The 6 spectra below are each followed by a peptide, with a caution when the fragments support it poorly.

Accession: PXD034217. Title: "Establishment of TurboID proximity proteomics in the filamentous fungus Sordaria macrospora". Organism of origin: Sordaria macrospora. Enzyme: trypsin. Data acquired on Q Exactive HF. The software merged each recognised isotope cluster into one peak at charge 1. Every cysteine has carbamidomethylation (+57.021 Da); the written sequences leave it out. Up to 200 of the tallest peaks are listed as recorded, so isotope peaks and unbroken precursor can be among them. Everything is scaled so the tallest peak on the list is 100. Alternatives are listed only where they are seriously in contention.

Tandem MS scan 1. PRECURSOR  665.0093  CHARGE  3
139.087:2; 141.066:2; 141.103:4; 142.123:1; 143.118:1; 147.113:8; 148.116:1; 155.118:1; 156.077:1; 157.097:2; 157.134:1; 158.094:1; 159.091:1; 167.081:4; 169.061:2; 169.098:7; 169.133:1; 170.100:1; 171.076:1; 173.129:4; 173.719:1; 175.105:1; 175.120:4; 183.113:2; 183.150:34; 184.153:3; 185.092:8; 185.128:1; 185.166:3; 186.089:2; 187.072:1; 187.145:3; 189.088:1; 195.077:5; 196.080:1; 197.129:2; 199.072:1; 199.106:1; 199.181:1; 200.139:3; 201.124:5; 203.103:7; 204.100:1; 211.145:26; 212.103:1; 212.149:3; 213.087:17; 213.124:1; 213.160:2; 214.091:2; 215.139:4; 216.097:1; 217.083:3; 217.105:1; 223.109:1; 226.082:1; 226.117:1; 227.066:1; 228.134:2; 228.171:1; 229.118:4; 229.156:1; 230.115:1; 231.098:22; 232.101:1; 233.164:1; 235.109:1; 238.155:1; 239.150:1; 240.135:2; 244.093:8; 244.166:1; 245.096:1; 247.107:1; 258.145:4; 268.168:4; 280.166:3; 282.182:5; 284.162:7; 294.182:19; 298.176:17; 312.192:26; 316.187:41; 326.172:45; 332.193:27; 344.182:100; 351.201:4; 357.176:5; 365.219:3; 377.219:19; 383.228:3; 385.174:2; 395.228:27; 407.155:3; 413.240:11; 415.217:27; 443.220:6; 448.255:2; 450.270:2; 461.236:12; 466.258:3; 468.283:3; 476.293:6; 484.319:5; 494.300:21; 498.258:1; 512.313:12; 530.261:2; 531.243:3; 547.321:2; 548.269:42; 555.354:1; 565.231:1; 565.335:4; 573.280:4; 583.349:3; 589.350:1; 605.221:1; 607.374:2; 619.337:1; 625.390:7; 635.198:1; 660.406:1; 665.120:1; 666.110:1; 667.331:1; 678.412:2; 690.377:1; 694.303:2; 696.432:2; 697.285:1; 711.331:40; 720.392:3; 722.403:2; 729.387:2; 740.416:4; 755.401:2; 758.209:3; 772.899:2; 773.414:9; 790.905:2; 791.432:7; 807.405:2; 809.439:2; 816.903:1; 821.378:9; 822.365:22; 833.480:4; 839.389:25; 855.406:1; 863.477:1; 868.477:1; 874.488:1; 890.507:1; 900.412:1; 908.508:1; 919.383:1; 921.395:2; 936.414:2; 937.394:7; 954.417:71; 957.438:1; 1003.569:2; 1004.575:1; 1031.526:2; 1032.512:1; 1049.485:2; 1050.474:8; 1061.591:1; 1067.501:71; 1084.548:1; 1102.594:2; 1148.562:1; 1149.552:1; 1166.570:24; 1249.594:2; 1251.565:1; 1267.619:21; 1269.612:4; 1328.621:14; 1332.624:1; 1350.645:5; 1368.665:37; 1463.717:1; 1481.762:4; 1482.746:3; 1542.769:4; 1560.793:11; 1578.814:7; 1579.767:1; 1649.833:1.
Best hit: [Formyl]-TTLAPLTTVIDQYSEGQK, likely; alternatively T[Formyl]TLAPLTTVIDQYSEGQK, long shot; alternatively TT[Formyl]LAPLTTVIDQYSEGQK, long shot
The fragments leave the site open.
Taxon: Sordaria macrospora
Fragment ions for the first candidate:
m/z 141.103: internal AP-CO
m/z 147.113: y1
m/z 148.116: y1 13C
m/z 157.134: internal LA-CO
m/z 158.094: internal GQ-CO
m/z 169.061: internal EG-H2O
m/z 169.098: internal AP
m/z 170.100: internal AP 13C
m/z 173.129: internal TV-CO
m/z 183.113: internal TV-H2O
m/z 183.150: internal PL-CO
m/z 184.153: internal PL-CO 13C
m/z 185.128: internal LA
m/z 185.166: internal VI-CO
m/z 186.089: internal GQ
m/z 187.072: internal EG
m/z 187.145: internal TL-CO
m/z 189.088: internal SE-CO
m/z 197.129: internal TL-H2O
m/z 199.072: internal SE-H2O
m/z 201.124: internal TV
m/z 203.103: a2
m/z 211.145: internal PL
m/z 212.149: internal PL 13C
m/z 213.087: b2-H2O
m/z 213.160: internal VI
m/z 214.091: b2-H2O 13C
m/z 215.139: internal TL
m/z 216.097: internal DQ-CO
m/z 217.083: internal SE
m/z 229.118: internal ID
m/z 231.098: b2
m/z 232.101: b2 13C
m/z 244.093: internal DQ
m/z 245.096: internal DQ 13C
m/z 258.145: y2-NH3
m/z 282.182: internal LAP
m/z 294.182: internal PLT-H2O
m/z 312.192: internal PLT
m/z 316.187: a3
m/z 326.172: b3-H2O
m/z 332.193: y3
m/z 344.182: b3
m/z 357.176: internal IDQ
m/z 383.228: internal TLAP
m/z 407.155: internal DQY
m/z 413.240: internal PLTT
m/z 415.217: b4
m/z 443.220: y4-H2O
m/z 461.236: y4
m/z 530.261: y5-H2O
m/z 531.243: y5-NH3
m/z 548.269: y5
m/z 625.390: internal PLTTVI
m/z 694.303: y6-NH3
m/z 711.331: y6
m/z 809.439: b8-H2O
m/z 816.903: y15-NH3²⁺
m/z 821.378: y7-H2O
m/z 822.365: y7-NH3
m/z 839.389: y7
m/z 908.508: b9-H2O
m/z 936.414: y8-H2O
m/z 937.394: y8-NH3
m/z 954.417: y8
m/z 1049.485: y9-H2O
m/z 1050.474: y9-NH3
m/z 1067.501: y9
m/z 1148.562: y10-H2O
m/z 1149.552: y10-NH3
m/z 1166.570: y10
m/z 1267.619: y11
m/z 1350.645: y12-H2O
m/z 1368.665: y12
m/z 1481.762: y13
m/z 1560.793: y14-H2O
m/z 1578.814: y14
m/z 1649.833: y15

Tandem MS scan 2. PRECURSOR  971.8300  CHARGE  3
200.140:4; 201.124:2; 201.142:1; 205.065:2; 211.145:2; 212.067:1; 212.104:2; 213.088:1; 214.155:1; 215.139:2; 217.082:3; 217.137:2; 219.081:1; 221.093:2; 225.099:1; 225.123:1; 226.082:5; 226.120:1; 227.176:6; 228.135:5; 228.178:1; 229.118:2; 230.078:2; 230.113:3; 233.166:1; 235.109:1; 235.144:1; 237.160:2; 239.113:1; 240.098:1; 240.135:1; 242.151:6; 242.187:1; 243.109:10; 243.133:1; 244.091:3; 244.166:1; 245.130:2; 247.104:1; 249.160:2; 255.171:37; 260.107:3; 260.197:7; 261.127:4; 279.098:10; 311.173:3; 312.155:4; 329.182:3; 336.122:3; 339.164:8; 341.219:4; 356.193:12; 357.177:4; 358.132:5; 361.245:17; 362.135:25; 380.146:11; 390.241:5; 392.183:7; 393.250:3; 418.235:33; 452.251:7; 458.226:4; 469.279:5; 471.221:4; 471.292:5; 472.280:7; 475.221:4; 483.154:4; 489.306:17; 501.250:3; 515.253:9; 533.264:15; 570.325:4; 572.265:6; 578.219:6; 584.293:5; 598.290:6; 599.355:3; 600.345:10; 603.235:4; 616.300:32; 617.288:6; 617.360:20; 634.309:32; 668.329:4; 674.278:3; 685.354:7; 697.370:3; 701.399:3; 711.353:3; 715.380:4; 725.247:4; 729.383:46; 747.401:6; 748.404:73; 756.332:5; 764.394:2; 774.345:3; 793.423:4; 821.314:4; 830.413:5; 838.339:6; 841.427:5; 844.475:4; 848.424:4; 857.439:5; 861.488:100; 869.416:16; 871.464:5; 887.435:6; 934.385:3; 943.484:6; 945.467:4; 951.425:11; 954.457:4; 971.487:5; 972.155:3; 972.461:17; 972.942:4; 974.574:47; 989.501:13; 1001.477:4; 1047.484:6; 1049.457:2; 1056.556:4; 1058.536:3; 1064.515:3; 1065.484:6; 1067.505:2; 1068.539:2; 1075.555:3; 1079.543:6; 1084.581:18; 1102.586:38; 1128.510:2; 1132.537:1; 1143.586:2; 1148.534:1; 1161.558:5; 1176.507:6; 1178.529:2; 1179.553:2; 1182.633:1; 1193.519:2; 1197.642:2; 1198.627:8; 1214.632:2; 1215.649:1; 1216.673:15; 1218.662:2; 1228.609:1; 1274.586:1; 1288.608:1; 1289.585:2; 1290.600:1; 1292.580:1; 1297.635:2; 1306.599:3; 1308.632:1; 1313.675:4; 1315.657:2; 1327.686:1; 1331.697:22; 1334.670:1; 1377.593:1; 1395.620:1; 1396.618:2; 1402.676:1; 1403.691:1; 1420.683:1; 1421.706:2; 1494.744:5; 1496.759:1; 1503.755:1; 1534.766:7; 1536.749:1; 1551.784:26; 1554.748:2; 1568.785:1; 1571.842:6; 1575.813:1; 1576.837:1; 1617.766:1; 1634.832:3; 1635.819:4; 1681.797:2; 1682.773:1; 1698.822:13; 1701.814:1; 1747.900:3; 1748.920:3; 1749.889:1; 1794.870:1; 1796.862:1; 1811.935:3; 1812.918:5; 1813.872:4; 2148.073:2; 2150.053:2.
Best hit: [Formyl]-LLYDTLQNILM[Oxidation]GYDNQIIMQQTLK, very likely
Bond coverage: 18 of 23
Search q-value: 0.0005
Taxon: Sordaria macrospora
Fragment ions:
m/z 200.140: internal NI-CO
m/z 201.142: internal NI-CO 13C
m/z 205.065: internal M[Oxidation]G
m/z 212.104: internal QT-H2O
m/z 214.155: internal LQ-CO
m/z 215.139: internal TL
m/z 217.082: internal DT
m/z 217.137: internal IM-CO
m/z 221.093: internal GY
m/z 227.176: a2
m/z 228.135: internal NI
m/z 228.178: a2 13C
m/z 230.078: internal DN
m/z 230.113: internal QT
m/z 237.160: b2-H2O
m/z 242.151: internal LQ
m/z 242.187: y2-H2O
m/z 243.109: internal QN
m/z 245.130: internal IM
m/z 255.171: b2
m/z 260.107: internal MQ
m/z 260.197: y2
m/z 261.127: internal LM[Oxidation]
m/z 279.098: internal YD
m/z 336.122: internal GYD
m/z 341.219: internal NIL
m/z 356.193: internal LQN
m/z 361.245: y3
m/z 362.135: internal YDT-H2O
m/z 380.146: internal YDT
m/z 390.241: a3
m/z 392.183: internal LYD
m/z 418.235: b3
m/z 458.226: internal DTLQ
m/z 469.279: internal LQNI
m/z 471.221: internal DNQI
m/z 471.292: y4-H2O
m/z 472.280: y4-NH3
m/z 483.154: internal M[Oxidation]GYD
m/z 489.306: y4
m/z 501.250: internal IMQQ
m/z 515.253: b4-H2O
m/z 533.264: b4
m/z 599.355: y5-H2O
m/z 616.300: b5-H2O
m/z 617.360: y5
m/z 634.309: b5
m/z 729.383: b6-H2O
m/z 747.401: b6
m/z 748.404: y6
m/z 857.439: b7-H2O
m/z 861.488: y7
m/z 974.574: y8
m/z 989.501: b8
m/z 1102.586: b9
m/z 1197.642: b10-H2O
m/z 1198.627: b10-NH3
m/z 1216.673: y10
m/z 1331.697: y11
m/z 1534.766: y13-NH3
m/z 1551.784: y13
m/z 1634.832: y14-CH4SO
m/z 1681.797: y14-NH3
m/z 1698.822: y14
m/z 1747.900: y15-CH4SO
m/z 1794.870: y15-NH3
m/z 2148.073: b18-H2O
m/z 2150.053: y18-NH3

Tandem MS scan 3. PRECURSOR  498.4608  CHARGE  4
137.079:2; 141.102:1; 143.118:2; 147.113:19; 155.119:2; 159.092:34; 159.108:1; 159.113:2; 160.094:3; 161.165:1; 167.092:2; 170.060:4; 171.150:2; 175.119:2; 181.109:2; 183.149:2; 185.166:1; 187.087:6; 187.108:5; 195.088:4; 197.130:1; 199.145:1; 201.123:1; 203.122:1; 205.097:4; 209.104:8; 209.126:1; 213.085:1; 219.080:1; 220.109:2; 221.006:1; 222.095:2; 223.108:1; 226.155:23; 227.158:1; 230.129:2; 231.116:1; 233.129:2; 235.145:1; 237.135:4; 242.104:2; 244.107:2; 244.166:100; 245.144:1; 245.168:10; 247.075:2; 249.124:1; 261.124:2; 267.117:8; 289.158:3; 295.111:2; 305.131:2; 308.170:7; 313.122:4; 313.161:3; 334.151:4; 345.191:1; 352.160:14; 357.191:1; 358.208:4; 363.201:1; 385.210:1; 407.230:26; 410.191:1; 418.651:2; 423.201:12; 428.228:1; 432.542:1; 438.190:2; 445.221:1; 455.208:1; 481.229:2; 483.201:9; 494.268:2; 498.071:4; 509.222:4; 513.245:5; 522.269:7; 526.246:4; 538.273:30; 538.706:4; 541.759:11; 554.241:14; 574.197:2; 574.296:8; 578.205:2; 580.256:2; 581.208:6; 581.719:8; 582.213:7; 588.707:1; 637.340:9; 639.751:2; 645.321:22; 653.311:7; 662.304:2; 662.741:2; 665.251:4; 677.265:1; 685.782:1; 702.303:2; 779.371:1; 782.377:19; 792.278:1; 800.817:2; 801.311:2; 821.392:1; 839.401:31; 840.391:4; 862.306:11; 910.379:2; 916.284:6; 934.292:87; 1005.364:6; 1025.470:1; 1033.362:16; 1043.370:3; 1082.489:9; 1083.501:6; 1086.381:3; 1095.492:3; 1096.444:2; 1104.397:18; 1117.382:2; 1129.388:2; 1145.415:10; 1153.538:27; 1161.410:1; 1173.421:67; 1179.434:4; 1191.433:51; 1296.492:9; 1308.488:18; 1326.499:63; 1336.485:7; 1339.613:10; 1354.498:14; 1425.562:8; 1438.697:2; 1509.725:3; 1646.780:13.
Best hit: FGSVTECDVASYVMYPK and a calcium ion in place of two protons (+37.947 Da), position not fixed by the fragments, very likely
Taxon: Sordaria macrospora
Fragment ions:
m/z 147.113: y1
m/z 159.113: internal SV-CO
m/z 187.087: b2-H2O
m/z 187.108: internal SV
m/z 201.123: internal VT
m/z 203.122: internal VM-CO
m/z 205.097: b2
m/z 226.155: y2-H2O
m/z 227.158: y2-H2O 13C
m/z 231.116: internal VM
m/z 244.166: y2
m/z 245.168: y2 13C
m/z 261.124: y4-NH3²⁺
m/z 267.117: internal MY-CO
m/z 295.111: internal MY
m/z 407.230: y3
m/z 538.273: y4
m/z 637.340: y5
m/z 677.265: y11-NH3²⁺
m/z 685.782: y11²⁺
m/z 800.817: y13²⁺
m/z 801.311: y13²⁺ 13C
m/z 916.284: b8-H2O
m/z 934.292: b8
m/z 1005.364: a9
m/z 1033.362: b9
m/z 1086.381: b10-H2O
m/z 1104.397: b10
m/z 1173.421: b11-H2O
m/z 1191.433: b11
m/z 1326.499: a12
m/z 1336.485: b12-H2O
m/z 1354.498: b12

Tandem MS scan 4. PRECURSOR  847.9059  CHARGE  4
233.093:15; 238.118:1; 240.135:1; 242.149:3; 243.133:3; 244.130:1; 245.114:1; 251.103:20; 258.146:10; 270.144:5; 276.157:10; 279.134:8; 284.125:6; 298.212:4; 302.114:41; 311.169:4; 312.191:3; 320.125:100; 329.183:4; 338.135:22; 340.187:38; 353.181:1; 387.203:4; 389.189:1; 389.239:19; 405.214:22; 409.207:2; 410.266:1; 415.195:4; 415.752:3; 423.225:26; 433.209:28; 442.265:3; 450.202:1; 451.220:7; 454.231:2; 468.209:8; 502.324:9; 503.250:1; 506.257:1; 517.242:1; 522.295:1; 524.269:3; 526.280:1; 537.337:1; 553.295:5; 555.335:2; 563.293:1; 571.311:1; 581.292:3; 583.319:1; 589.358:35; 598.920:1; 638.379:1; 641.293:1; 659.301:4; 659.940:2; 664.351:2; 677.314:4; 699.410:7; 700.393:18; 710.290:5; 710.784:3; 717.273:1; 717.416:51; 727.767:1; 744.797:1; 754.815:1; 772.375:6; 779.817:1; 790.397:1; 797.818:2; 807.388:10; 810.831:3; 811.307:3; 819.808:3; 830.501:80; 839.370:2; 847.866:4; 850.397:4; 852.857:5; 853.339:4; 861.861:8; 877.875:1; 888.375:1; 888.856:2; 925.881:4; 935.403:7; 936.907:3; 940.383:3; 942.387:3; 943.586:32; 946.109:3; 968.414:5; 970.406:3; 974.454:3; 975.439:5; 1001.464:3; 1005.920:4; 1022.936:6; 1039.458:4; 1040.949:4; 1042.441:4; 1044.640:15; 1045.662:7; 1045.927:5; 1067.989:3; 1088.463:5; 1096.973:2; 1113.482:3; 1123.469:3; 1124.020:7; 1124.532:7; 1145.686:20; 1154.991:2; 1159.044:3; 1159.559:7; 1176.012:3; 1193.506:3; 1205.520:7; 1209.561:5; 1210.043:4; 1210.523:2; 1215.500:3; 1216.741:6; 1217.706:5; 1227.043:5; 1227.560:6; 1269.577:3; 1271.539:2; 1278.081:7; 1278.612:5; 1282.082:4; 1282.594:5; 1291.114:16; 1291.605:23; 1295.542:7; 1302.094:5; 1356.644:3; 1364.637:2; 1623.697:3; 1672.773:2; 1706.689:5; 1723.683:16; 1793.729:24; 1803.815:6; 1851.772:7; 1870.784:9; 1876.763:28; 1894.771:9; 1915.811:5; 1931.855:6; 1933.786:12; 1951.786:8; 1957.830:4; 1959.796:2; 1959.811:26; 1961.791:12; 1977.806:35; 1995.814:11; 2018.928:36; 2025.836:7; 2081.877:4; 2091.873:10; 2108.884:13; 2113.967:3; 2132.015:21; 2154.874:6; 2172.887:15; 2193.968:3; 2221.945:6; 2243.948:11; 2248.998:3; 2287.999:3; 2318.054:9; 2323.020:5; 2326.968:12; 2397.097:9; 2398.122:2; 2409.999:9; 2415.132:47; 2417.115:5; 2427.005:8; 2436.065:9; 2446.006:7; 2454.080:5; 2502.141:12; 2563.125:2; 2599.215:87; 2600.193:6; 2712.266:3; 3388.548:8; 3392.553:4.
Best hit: YSSIPEIPSPADLSQMDSSEATTLLQSLLEK with a calcium ion in place of two protons (+37.947 Da); the site is not settled, very likely
Taxon: Sordaria macrospora
Fragment ions:
m/z 233.093: b2-H2O
m/z 242.149: internal LQ
m/z 243.133: internal EI
m/z 251.103: b2
m/z 258.146: y2-H2O
m/z 276.157: y2
m/z 284.125: internal PAD
m/z 311.169: internal LSQ-H2O
m/z 320.125: b3-H2O
m/z 329.183: internal LSQ
m/z 338.135: b3
m/z 340.187: internal IPE
m/z 353.181: internal PSPA
m/z 389.239: y3
m/z 415.752: y7²⁺
m/z 423.225: a4
m/z 433.209: b4-H2O
m/z 442.265: internal LLQS
m/z 451.220: b4
m/z 468.209: internal PSPAD
m/z 502.324: y4
m/z 524.269: internal PEIPS
m/z 581.292: internal PSPADL
m/z 589.358: y5
m/z 659.301: b6-H2O
m/z 677.314: b6
m/z 699.410: y6-H2O
m/z 700.393: y6-NH3
m/z 717.416: y6
m/z 790.397: b7
m/z 830.501: y7
m/z 943.586: y8
m/z 1001.464: y18-NH3²⁺
m/z 1044.640: y9
m/z 1124.020: y20²⁺
m/z 1145.686: y10
m/z 1291.114: y24-H2O²⁺
m/z 1291.605: y24-H2O²⁺ 13C
m/z 1356.644: y25²⁺
m/z 1851.772: b17-H2O
m/z 2018.928: y18
m/z 2025.836: b19-H2O
m/z 2132.015: y19
m/z 2154.874: b20-H2O
m/z 2172.887: b20
m/z 2243.948: b21
m/z 2318.054: y21
m/z 2326.968: b22-H2O
m/z 2397.097: y22-H2O
m/z 2415.132: y22
m/z 2446.006: b23
m/z 2502.141: y23
m/z 2599.215: y24

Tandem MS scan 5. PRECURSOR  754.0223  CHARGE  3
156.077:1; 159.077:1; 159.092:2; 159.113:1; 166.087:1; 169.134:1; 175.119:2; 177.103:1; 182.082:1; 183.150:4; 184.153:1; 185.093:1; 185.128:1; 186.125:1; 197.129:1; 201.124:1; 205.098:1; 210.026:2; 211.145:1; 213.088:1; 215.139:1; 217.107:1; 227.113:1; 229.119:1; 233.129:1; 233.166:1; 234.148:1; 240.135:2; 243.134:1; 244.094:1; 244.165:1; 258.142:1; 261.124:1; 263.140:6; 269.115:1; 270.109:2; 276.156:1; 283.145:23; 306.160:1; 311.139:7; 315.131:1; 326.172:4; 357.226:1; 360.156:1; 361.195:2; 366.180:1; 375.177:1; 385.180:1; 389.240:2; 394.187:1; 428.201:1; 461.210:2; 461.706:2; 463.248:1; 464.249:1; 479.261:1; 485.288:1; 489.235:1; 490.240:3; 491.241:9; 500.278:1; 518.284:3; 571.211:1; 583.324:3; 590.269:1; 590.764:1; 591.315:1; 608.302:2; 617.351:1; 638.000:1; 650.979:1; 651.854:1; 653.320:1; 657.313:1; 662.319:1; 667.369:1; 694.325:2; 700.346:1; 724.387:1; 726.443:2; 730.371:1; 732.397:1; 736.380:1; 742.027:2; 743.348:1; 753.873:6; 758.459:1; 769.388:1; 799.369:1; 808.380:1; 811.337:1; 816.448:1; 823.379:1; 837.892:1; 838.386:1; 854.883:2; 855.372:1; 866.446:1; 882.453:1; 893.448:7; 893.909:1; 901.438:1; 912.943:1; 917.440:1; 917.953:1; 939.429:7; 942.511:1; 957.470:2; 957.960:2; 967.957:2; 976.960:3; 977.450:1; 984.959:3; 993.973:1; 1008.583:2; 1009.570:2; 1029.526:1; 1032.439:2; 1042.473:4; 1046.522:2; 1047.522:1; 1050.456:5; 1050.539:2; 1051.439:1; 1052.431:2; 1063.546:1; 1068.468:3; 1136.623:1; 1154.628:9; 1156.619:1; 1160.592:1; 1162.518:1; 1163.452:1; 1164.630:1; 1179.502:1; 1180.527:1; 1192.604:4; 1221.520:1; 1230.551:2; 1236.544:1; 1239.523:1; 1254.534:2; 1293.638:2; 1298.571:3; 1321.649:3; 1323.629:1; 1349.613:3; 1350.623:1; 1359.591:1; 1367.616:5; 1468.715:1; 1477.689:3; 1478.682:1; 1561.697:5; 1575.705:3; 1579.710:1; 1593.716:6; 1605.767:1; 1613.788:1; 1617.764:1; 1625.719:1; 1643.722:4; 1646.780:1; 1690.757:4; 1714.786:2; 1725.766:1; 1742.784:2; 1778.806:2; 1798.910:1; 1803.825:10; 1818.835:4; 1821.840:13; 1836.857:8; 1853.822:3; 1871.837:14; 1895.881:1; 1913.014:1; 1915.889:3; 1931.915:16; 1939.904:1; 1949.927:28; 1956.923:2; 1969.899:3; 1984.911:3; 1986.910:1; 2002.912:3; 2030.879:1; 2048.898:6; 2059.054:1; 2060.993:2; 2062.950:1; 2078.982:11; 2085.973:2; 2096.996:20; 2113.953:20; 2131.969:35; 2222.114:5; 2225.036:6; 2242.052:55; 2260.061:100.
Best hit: no peptide assigned

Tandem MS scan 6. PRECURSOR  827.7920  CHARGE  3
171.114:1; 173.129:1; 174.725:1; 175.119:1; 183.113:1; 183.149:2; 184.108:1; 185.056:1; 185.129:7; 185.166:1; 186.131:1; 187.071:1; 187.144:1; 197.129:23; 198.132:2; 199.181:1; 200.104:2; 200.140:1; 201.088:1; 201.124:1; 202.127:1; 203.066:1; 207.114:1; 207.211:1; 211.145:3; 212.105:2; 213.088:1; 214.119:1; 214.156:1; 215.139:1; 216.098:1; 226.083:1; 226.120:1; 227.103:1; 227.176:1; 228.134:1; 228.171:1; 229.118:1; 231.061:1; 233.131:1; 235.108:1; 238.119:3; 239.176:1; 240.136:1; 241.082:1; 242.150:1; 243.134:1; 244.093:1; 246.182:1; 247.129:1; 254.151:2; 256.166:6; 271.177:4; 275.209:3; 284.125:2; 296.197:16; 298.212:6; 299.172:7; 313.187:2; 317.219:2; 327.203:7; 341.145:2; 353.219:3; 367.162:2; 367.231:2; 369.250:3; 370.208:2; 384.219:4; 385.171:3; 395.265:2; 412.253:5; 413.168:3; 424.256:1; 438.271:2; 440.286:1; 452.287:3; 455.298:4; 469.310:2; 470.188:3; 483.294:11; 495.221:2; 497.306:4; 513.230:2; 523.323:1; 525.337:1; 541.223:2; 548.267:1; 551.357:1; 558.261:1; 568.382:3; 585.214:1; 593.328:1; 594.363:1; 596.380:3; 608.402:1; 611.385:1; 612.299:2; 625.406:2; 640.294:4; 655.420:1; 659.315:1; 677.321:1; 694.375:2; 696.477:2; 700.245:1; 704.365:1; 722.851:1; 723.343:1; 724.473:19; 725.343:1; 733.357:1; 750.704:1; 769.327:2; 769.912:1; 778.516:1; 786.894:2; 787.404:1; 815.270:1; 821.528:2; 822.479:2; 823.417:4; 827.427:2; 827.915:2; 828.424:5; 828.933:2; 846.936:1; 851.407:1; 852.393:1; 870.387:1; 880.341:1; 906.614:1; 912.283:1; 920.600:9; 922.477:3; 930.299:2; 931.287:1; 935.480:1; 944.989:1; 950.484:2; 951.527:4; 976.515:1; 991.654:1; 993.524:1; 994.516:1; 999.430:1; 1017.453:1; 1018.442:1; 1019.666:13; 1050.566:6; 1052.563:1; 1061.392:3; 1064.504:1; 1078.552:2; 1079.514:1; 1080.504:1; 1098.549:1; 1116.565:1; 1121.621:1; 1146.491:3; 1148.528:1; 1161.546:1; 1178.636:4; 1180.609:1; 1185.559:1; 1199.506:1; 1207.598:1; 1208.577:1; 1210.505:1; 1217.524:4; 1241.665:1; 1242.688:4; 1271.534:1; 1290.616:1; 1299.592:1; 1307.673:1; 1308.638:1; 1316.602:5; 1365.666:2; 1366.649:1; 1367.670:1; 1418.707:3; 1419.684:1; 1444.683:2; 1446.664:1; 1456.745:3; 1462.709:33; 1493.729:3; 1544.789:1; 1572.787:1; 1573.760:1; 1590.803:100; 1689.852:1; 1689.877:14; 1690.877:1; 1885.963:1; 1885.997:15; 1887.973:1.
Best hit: unassigned